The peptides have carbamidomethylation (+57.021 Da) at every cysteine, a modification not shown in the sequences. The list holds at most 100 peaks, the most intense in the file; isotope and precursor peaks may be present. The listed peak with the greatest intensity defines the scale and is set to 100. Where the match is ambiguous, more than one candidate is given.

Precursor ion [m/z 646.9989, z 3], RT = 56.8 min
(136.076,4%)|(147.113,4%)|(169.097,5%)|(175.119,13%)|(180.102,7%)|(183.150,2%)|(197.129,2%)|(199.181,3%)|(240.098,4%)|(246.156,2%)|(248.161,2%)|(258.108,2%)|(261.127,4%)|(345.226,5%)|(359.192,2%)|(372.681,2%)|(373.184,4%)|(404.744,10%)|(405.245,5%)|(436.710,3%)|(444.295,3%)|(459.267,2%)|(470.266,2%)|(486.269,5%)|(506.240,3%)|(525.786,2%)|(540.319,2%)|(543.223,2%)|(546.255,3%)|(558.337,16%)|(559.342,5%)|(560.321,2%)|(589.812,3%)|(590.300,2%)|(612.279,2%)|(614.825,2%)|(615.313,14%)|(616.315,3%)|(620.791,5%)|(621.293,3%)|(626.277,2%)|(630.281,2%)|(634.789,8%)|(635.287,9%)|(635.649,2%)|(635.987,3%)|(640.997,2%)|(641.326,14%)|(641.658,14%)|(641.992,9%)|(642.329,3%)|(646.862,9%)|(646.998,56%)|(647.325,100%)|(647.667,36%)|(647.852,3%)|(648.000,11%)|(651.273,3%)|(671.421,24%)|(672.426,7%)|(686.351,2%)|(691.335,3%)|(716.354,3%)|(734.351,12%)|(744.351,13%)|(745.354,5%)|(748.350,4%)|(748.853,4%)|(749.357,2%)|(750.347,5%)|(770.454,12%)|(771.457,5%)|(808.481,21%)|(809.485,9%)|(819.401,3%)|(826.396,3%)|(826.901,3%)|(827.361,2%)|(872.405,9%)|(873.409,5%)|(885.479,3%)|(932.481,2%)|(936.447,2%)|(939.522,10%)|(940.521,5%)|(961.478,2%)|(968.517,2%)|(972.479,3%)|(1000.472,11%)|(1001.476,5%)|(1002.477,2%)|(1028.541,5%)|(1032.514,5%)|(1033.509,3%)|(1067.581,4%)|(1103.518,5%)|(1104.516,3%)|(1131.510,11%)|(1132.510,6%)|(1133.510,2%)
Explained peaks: 175.119 [y1 +R], 345.226 [y3 +GL], 444.295 [y4 +V], 558.337 [y5 +N], 671.421 [y6 +L], 808.481 [y7 +H], 404.744 [y7(2+)], 939.522 [y8 +M], 470.266 [y8(2+)], 1067.581 [y9 +Q], 373.184 [b3 +RSE], 486.269 [b4 +L], 615.313 [b5 +E], 744.351 [b6 +E], 372.681 [b6(2+)], 872.405 [b7 +Q], 436.710 [b7(2+)], 1000.472 [b8 +Q], 1131.510 [b9 +M], 634.789 [b10(2+) +H], 691.335 [b11(2+) +L], 748.350 [b12(2+) +N], 826.396 [b14(2+) +VG], 525.786 [y9-17(2+)], 589.812 [y10-17(2+)], 626.277 [b10-17(2+)], 716.354 [a6], 972.479 [a8], 1103.518 [a9], 640.997 [precursor-18(3+)], 641.326 [precursor-17(3+)], 646.998 [precursor(3+)], 240.098 [internal EQ-18], 258.108 [internal EQ], 405.245 [y7(2+)+i], 559.342 [y5+i], 616.315 [b5+i], 641.658 [precursor-17(3+)+i], 641.992 [precursor-17(3+)+2i], 642.329 [precursor-17(3+)+3i], 672.426 [y6+i], 745.354 [b6+i], 748.853 [b12(2+)+i], 749.357 [b12(2+)+2i], 809.485 [y7+i], 826.901 [b14(2+)+i], 873.409 [b7+i], 940.521 [y8+i], 1001.476 [b8+i], 1002.477 [b8+2i], 1104.516 [a9+i], 1132.510 [b9+i], 1133.510 [b9+2i]
Candidate peptides:
* RSELEEQQMHLNVGLR (prob. 99%)
Theoretical neutral mass: 1937.9741 Da
Precursor mass error: +0.4 ppm
Share of listed intensity explained: 56%
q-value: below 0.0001
From protein: Cytoplasmic dynein 1 heavy chain 1 (DYNC1H1, Q14204)
Protein positions: 3191-3206
Looks chimeric with: EGM[Oxidation]NIVEAMER/2 at m/z 647.79, with 506.240 [y4], 635.287 [y5], 734.351 [y6], 961.478 [y8]

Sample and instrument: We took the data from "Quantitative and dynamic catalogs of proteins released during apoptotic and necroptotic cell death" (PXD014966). The origin of the sample is Homo sapiens. Sample conditions: time: 7 h; method: label-free. The digesting enzyme was trypsin. Note that fragmentation was by HCD.